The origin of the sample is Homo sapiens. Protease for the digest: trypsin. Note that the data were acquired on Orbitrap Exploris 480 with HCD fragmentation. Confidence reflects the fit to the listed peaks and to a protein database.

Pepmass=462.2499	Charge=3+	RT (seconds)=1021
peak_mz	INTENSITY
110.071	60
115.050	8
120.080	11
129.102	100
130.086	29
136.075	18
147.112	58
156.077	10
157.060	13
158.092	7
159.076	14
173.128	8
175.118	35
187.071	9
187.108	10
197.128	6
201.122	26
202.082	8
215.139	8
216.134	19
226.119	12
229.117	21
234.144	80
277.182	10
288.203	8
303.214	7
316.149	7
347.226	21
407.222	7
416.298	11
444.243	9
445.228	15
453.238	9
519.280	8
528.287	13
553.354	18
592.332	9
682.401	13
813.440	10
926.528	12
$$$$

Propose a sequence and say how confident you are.
SNKEIMEHIRK, near certain

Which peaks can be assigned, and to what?
110.071 [imm(H)], 129.102 [y1-H2O+], 130.086 [y1-NH3+], 147.112 [y1+], 202.082 [b2+], 277.182 [y4++], 303.214 [y2+], 407.222 [y6++], 416.298 [y3+], 519.280 [y8-H2O++], 528.287 [y8++], 553.354 [y4+], 592.332 [y9++], 682.401 [y5+], 813.440 [y6+], 926.528 [y7+]